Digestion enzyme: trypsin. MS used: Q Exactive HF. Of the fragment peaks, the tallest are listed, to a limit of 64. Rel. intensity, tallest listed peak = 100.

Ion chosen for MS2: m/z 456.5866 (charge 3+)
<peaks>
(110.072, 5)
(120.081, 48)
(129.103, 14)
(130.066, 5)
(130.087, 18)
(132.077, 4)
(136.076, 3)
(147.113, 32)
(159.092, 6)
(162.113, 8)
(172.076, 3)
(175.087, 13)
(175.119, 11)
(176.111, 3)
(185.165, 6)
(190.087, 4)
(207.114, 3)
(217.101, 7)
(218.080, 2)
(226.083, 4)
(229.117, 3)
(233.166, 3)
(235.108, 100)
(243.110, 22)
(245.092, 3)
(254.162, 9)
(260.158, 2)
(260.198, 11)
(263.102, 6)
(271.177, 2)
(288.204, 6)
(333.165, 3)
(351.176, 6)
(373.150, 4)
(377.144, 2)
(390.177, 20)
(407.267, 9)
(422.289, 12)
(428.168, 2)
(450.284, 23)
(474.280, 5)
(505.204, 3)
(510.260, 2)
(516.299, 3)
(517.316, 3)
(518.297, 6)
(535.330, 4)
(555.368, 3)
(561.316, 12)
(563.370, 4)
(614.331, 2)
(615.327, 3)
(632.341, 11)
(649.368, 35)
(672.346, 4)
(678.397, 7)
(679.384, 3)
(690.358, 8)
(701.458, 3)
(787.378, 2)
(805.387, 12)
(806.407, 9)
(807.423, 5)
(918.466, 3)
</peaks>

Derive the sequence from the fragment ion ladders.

With a charge of 3+, the precursor at m/z 456.5866 amounts to 1366.738 Da as a neutral molecule.

From the C-terminus, the y series, with water plus one proton (19.018) as its origin:
y1 175.119: +156.101 = R
y2 288.204: +113.085 = L/I
y3 474.280: +186.076 = W
y4 561.316: +87.036 = S
y5 690.358: +129.042 = E
y6 805.387: +115.029 = D
y7 918.466: +113.079 = L/I
Subtract the last y ion from the whole peptide (MH+): 449.28 = a gap (residues unknown)

b ladder from the N-terminus, baseline proton = 1.007:
b2 254.162: +253.155 = tentatively P + R, order unknown
b4 450.284: +196.122 = tentatively P + V, order unknown
b5 563.370: +113.086 = L/I
b6 678.397: +115.027 = D

Partial sequence: <253.155><196.122>LDESWLR. Any L could be I.

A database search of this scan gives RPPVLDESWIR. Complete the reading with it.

253.155: RP, 253.154 by calculation
196.122: PV, 196.121 by calculation
The peptide's calculated mass is 1366.736 Da.

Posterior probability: 0.99
Peaks accounted for: 450.284 -> b4 | 805.387 -> y6 | 422.289 -> a4 | 561.316 -> y4 | 175.119 -> y1 | 407.267 -> internal-PPVL | 254.162 -> b2 | 690.358 -> y5 | 678.397 -> b6 | 288.204 -> y2 | 159.092 -> immonium W | 474.280 -> y3 | 563.370 -> b5 | 672.346 -> y5-H2O | 918.466 -> y7 | 176.111 -> b3^2+ | 271.177 -> y2-NH3 | 787.378 -> y6-H2O